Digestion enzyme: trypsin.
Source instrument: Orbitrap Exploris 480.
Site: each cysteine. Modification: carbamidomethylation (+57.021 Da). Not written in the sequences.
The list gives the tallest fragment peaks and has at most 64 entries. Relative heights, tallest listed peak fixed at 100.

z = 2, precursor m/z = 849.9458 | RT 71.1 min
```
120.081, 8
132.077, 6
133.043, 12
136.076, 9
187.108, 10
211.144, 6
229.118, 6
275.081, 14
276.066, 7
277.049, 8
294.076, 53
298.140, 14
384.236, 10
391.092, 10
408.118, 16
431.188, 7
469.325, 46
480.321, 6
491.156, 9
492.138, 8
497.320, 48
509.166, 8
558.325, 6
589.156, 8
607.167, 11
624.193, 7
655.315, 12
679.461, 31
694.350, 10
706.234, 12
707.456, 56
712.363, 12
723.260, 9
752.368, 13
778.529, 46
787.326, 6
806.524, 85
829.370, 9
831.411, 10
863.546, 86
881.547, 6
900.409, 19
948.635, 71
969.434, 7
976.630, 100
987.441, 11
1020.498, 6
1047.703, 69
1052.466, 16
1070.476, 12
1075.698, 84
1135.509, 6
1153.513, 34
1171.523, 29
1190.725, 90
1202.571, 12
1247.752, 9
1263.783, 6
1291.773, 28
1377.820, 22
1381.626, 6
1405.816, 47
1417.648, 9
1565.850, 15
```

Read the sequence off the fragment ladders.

The precursor m/z of 849.9458 at charge 2+ translates to a neutral mass of 1697.877 Da.

The y-ion series, read from the C-terminus, with a start of 19.018 (water plus a proton):
y2 294.076: +275.058 = a gap, perhaps C(+57.02) + D
y3 408.118: +114.042 = N
y4 509.166: +101.048 = T
y5 624.193: +115.027 = D
y6 723.260: +99.067 = V
y? 1202.571: +479.311 = a gap that this step does not resolve
From the last y ion up to MH+: 496.31 = a gap that this step does not resolve

For the b series, read from the N-terminus and start from a proton (1.007):
b? 384.236: +383.229 = a gap that this step does not resolve
b? 497.320: +113.084 = L/I
b? 707.456: +210.136 = a gap, perhaps L/I + P
b? 806.524: +99.068 = V
b? 863.546: +57.022 = G
b? 976.630: +113.084 = L/I
b? 1075.698: +99.068 = V
b? 1190.725: +115.027 = D
b? 1291.773: +101.048 = T
b? 1405.816: +114.043 = N
b? 1565.850: +160.034 = C(+57.02)
Subtracting water and the last b ion from MH+: 115.02 = D

What the steps support is [383.229]L[210.136]VGLVDTNCD; they leave the rest open. Each L may be isoleucine.

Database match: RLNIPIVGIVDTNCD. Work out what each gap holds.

RLN accounts for the 383.229 gap (calc. 383.228).
PI accounts for the 210.136 gap (calc. 210.137).
The whole peptide comes to 1697.877 Da, against 1697.877 measured.

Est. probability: 0.99
Peaks accounted for: 294.076 -> y2; 408.118 -> y3; 509.166 -> y4; 624.193 -> y5; 723.260 -> y6; 1202.571 -> y11; 384.236 -> b3; 497.320 -> b4; 707.456 -> b6; 806.524 -> b7; 863.546 -> b8; 976.630 -> b9; 1075.698 -> b10; 1190.725 -> b11; 1291.773 -> b12; 1405.816 -> b13; 1565.850 -> b14; 276.066 -> y2-18; 391.092 -> y3-17; 491.156 -> y4-18; 492.138 -> y4-17; 607.167 -> y5-17; 706.234 -> y6-17; 469.325 -> a4; 679.461 -> a6; 778.529 -> a7; 948.635 -> a9; 1047.703 -> a10; 1263.783 -> a12; 1377.820 -> a13; 211.144 -> internal IP; 275.081 -> internal NC; 480.321 -> internal PIVGI; 133.043 -> immonium C(cam)